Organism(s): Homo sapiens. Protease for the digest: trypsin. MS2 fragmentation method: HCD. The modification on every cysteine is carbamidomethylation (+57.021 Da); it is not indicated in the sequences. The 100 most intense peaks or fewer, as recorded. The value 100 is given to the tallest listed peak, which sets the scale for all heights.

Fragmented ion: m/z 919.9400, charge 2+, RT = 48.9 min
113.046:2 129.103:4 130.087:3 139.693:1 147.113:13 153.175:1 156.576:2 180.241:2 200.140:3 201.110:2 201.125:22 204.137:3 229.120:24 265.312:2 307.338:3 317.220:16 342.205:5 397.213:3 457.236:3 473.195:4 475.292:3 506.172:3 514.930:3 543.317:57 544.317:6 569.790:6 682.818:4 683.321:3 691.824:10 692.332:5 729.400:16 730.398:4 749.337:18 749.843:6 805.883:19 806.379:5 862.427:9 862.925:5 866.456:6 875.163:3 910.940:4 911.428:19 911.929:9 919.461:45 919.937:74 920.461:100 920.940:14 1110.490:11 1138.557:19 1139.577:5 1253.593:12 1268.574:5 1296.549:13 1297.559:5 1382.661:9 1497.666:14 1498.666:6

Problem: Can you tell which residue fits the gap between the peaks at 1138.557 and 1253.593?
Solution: A gap of 115.036 fits aspartate (D), residue mass 115.027.

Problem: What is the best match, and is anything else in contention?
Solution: N[+0.9840]LIDEDGTNHWPEGLK
Confidence in the match: 99%
Also possible: none

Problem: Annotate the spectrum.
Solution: 147.113 y(1), 317.220 y(3), 543.317 y(5), 729.400 y(6), 866.456 y(7), 1138.557 y(10), 569.790 y(10)^2, 1253.593 y(11), 1382.661 y(12), 691.824 y(12)^2, 1497.666 y(13), 749.337 y(13)^2, 805.883 y(14)^2, 862.427 y(15)^2, 229.120 b(2), 342.205 b(3), 457.236 b(4), 1110.490 b(10), 1296.549 b(11), 129.103 y(1)-18, 130.087 y(1)-17, 682.818 y(12)-18^2, 201.125 a(2), 910.940 prec-18^2, 911.428 prec-17^2, 919.937 prec^2, 397.213 internal-PEGL, 544.317 y(5) isotope, 683.321 y(12)-18^2 isotope, 692.332 y(12)^2 isotope, 730.398 y(6) isotope, 749.843 y(13)^2 isotope, 806.379 y(14)^2 isotope, 862.925 y(15)^2 isotope, 911.929 prec-17^2 isotope, 1297.559 b(11) isotope, 1498.666 y(13) isotope

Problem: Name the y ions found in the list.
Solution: y1, y3, y5, y6, y7, y10, y11, y12, y13, y14 and y15.

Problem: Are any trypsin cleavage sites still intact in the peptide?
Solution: No, none.

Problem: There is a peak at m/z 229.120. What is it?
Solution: m/z 229.120 is identified as b(2), representing the first 2 residues (NL), charge 1+.

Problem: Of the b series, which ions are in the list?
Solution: b2, b3, b4, b10 and b11.